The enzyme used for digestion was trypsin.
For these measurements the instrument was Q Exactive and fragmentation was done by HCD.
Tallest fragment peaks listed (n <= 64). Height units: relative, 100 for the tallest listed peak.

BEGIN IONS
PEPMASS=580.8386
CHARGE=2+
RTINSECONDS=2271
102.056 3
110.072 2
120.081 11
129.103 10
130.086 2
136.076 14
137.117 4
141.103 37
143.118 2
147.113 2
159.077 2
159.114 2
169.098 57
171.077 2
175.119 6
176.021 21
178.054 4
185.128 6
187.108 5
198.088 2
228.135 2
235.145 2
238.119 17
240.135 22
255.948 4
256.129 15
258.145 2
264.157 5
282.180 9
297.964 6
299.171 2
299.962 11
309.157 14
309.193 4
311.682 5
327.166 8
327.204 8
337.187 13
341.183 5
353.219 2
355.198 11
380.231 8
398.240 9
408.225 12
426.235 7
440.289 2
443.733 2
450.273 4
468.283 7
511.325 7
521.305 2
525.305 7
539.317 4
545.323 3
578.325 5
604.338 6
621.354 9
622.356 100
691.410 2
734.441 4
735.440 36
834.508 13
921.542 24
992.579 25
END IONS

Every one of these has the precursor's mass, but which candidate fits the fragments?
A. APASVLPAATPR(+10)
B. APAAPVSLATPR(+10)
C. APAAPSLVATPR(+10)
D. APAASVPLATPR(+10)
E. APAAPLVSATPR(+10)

A

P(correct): 0.99
Peak labels: 622.356 y6, 169.098 b2, 141.103 a2, 735.440 y7, 992.579 y10, 921.542 y9, 240.135 b3, 238.119 int(PAS-H2O), 256.129 int(PAS), 309.157 b4-H2O, 834.508 y8, 408.225 b5-H2O, 355.198 int(PASV), 398.240 a5, 282.180 y2, 327.166 b4, 426.235 b5, 511.325 a6, 468.283 int(PASVL), 525.305 y5, 185.128 y1, 311.682 y6^2, 341.183 int(PAAT), 187.108 int(SV), 539.317 b6, 545.323 y11^2, 258.145 int(ASV), 159.077 int(AS), 353.219 int(LPAA), 299.171 a4, 159.114 int(SV-CO), 521.305 b6-H2O